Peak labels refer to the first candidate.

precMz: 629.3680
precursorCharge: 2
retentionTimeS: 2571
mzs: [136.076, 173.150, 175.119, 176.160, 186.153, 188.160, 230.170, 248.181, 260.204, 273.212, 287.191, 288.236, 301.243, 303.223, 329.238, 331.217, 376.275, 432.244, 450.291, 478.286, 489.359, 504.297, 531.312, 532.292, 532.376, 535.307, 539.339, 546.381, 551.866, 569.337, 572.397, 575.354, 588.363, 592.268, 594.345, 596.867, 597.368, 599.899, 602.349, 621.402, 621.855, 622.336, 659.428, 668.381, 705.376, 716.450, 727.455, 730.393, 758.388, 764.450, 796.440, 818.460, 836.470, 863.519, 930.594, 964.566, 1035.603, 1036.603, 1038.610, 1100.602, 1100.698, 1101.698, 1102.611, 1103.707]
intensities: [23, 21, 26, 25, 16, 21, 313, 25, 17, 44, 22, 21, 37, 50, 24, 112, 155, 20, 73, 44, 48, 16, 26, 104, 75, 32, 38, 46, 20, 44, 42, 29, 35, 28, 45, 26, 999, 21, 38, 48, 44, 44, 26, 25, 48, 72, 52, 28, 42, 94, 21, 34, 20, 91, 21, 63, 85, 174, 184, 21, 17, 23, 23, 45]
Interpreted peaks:
y1 +K(+229.16): 376.275
y2 +I: 489.359
b1 +(+229.16)-T: 331.217
b2 +F: 478.286
b3 +G: 535.307
b4 +S: 622.336
y3-CH4SO: 572.397
y4-CH4SO: 659.428
y5-CH4SO: 716.450
y6-CH4SO: 863.519
b5-CH4SO: 705.376
b6-CH4SO: 818.460
a1: 303.223
a2: 450.291
a4: 594.345
parent-CH4SO(2+): 597.368
tag ion: 230.170
Candidate sequences: {"(+229.16)-TFGSM(+15.99)IK(+229.16)": "strong"}
Intensity explained: 54%
Backbone bonds with an ion: 6 of 6
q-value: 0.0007
Observed mass: 1256.721 Da
Residues the ladder does not order: none

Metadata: This sample is of Drosophila melanogaster origin. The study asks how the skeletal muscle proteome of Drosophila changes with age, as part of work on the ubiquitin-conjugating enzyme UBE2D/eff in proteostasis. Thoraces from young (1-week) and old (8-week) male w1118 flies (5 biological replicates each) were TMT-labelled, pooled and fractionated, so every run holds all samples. Experimental condition: run type: fraction series; strain: w1118; material: thorax (skeletal muscle), male; mixed conditions: age 1 week and 8 weeks; fraction: 11. Proteins were digested with trypsin. Note that the data were acquired on Orbitrap Fusion with HCD fragmentation.